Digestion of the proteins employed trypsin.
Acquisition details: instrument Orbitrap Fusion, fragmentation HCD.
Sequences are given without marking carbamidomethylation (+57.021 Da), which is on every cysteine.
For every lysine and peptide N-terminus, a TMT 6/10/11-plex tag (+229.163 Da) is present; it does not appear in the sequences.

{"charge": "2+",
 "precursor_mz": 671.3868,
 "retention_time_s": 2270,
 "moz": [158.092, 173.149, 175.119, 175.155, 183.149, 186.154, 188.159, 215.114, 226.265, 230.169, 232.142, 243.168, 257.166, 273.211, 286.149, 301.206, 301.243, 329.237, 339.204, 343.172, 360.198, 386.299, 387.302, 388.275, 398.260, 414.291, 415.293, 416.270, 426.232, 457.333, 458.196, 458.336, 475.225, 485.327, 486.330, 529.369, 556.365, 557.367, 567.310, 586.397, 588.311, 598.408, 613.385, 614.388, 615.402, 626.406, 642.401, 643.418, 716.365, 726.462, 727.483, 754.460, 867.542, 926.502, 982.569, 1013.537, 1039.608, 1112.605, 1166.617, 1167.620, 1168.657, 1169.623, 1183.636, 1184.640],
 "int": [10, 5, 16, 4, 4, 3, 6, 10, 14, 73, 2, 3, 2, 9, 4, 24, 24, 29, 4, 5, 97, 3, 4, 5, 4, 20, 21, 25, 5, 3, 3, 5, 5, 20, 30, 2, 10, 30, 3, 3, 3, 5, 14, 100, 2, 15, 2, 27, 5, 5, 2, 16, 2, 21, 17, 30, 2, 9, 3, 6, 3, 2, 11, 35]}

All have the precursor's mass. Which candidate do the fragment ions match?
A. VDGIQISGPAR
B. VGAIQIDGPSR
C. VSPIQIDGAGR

C = VSPIQIDGAGR. The matched b and y ions number 3 for A, 3 for B and 15 for C.

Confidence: very strong, 99%
What each peak is: 360.198 y_4; 230.169 intact tag; 1013.537 y_10; 329.237 b_1; 416.270 b_2; 301.243 a_1; 926.502 y_9; 485.327 a_3; 982.569 b_7; 175.119 y_1; 754.460 b_5; 626.406 b_4; 215.114 y_2-NH3; 158.092 y_1-NH3; 343.172 y_4-NH3; 388.275 a_2; 426.232 int. SPIQ; 475.225 y_5; 716.365 y_7; 598.408 a_4; 339.204 int. PIQ; 286.149 y_3-NH3; 398.260 b_2-H2O; 458.196 y_5-NH3; 588.311 y_6; 567.310 int. PIQID; 232.142 y_2; 1039.608 b_8; 867.542 b_6